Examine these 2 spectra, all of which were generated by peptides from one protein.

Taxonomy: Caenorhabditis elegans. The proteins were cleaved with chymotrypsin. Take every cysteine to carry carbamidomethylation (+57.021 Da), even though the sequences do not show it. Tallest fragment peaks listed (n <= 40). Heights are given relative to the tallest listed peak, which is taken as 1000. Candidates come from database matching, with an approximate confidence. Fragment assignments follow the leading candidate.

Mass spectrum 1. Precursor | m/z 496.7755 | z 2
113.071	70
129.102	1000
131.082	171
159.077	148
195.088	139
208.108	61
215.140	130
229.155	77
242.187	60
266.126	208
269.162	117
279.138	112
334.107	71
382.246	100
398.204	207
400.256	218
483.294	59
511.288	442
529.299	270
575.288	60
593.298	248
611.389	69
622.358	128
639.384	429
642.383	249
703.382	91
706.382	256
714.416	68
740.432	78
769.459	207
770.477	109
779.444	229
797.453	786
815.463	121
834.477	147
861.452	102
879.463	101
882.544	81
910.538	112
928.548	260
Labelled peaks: {"y2": 279.138, "y5": 593.298, "y6": 706.382, "y7": 834.477, "b2": 159.077, "b4": 400.256, "b7": 714.416, "b8": 861.452, "y2-64": 215.140, "y5-64": 529.299, "y5-18": 575.288, "y6-64": 642.383, "y7-64": 770.477, "b3-18": 269.162, "b4-18": 382.246, "b8-64": 797.453, "a2": 131.082, "internal DAM[Oxidation]": 334.107}
Candidate sequences:
1) GTKIKDAM[Oxidation]I 99%

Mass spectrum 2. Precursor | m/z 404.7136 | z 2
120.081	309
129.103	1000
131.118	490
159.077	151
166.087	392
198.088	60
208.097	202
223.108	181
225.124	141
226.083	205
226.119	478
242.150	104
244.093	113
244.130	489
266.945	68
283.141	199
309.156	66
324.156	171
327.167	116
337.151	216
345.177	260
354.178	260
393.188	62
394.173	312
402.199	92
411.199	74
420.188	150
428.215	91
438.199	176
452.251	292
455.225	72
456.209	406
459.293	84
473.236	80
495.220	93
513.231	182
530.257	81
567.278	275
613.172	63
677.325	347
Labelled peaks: {"y1": 166.087, "y2": 223.108, "y3": 324.156, "y4": 452.251, "y5": 567.278, "b2": 242.150, "y6-18": 677.325, "b2-17": 225.124, "internal DKT-18": 327.167, "internal DKT": 345.177, "internal DKTG": 402.199, "internal QDKT": 473.236, "F immonium": 120.081}
Candidate sequences:
1) LQDKTGF 99%

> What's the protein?
Chymotrypsinogen A (P00766, Bos taurus).

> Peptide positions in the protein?
LQDKTGF (33-39), GTKIKDAMI (173-181).

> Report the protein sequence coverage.
Covered residues: 16/245 (7%).